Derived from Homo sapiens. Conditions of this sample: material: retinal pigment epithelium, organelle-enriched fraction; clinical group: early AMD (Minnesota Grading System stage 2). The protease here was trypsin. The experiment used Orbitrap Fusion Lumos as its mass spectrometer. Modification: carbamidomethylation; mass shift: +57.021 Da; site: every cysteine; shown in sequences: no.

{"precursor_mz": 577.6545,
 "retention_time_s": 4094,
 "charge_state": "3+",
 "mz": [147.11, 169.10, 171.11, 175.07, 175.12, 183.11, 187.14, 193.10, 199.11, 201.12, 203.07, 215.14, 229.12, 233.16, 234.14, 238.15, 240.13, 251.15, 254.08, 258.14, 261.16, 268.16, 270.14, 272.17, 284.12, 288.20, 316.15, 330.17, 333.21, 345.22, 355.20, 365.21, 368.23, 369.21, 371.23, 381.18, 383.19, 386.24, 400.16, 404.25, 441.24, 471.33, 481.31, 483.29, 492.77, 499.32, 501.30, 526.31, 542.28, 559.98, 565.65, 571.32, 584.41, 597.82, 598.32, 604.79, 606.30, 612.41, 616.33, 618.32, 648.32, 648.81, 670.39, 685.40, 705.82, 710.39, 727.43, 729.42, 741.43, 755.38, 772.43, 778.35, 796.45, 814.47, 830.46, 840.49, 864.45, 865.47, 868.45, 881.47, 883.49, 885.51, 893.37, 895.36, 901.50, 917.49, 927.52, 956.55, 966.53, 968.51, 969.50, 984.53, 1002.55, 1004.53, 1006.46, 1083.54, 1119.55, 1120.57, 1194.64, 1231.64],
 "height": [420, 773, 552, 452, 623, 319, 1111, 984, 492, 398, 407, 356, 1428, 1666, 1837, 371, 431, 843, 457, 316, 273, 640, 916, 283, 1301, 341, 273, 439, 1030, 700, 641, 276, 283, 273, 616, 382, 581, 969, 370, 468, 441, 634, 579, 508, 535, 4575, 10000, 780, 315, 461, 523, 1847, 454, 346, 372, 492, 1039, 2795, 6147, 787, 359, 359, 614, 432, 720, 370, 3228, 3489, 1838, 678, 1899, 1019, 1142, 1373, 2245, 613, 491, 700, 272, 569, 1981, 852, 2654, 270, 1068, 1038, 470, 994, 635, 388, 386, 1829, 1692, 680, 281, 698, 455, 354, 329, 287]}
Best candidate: KGSLLIDSSTIDPAVSK
Conf.: near certain
Mods: none; Formula: C75H131N19O27; Monoisotopic mass: 1729.9462 Da; Intensity explained: 65%; Bonds covered: 13 of 16; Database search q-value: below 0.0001; Taxon: Homo sapiens; Residues whose order the peaks leave open: K1-L4
Fragment annotation: y1 = 147.11, b2-NH3 = 169.10, int. AV = 171.11, int. SS = 175.07, int. SL-H2O = 183.11, int. TI-CO = 187.14, int. SL = 201.12, int. DS = 203.07, int. TI = 215.14, int. ID = 229.12, y2 = 234.14, int. GSL-H2O = 240.13, y5^2 = 251.15, int. GSL = 258.14, int. PAV = 268.16, int. DPA = 284.12, int. IDS = 316.15, int. TID = 330.17, y3 = 333.21, int. PAVS = 355.20, y7^2 = 365.21, b4-H2O = 368.23, b4-NH3 = 369.21, int. GSLL = 371.23, int. DPAV = 383.19, b4 = 386.24, y4 = 404.25, a5 = 471.33, b5-H2O = 481.31, y5-H2O = 483.29, b10-H2O^2 = 492.77, b5 = 499.32, y5 = 501.30, a6 = 584.41, y6-H2O = 598.32, b6 = 612.41, y6 = 616.33, b7 = 727.43, y7 = 729.42, b8-H2O = 796.45, b8 = 814.47, y8 = 830.46, b9-H2O = 883.49, b9 = 901.50, y9 = 917.49, b10-H2O = 984.53, b10 = 1002.55, y10 = 1004.53, y11 = 1119.55